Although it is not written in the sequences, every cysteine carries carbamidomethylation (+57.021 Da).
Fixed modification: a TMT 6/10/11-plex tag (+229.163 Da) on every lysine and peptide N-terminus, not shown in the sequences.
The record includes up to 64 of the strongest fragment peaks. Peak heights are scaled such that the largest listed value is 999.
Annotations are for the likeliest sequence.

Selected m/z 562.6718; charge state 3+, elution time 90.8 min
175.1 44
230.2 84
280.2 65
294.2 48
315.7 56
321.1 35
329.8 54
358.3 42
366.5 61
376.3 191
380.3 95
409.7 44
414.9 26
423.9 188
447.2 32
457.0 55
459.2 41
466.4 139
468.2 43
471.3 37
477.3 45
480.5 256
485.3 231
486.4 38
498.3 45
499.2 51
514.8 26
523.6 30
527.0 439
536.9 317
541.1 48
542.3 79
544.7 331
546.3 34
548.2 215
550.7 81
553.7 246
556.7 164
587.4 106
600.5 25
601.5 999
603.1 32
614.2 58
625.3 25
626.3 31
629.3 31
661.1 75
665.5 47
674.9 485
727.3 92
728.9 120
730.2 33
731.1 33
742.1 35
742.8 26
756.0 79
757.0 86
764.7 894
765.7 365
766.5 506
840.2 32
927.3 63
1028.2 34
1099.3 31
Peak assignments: [(175.1, "y1 +R"), (485.3, "y3 +FY"), (614.2, "y4 +E"), (727.3, "y5 +L"), (514.8, "y8²⁺ +TSI"), (550.7, "y9²⁺ +A"), (587.4, "b1 +K"), (329.8, "b2²⁺ +A"), (380.3, "b3²⁺ +T"), (423.9, "b4²⁺ +S"), (480.5, "b5²⁺ +I"), (536.9, "b6²⁺ +L"), (601.5, "b7²⁺ +E"), (674.9, "b8²⁺ +F"), (468.2, "y3-NH3"), (556.7, "precursor-H2O³⁺"), (486.4, "y3 M+1")]
Assignment: KATSILEFYR
Probability: 0.99
Calculated monoisotopic mass: 1684.9918 Da | Precursor error: +1.1 ppm | Explained intensity: 39% | Backbone bonds with an ion: 9 of 9 | Stretches of unproven order: none

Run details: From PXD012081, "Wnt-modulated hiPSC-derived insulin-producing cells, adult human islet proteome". Sample organism: Homo sapiens. Proteolysis: trypsin. MS2 spectra: CID, acquired on Orbitrap Fusion. The fragment scans are low resolution (about ±0.5 m/z).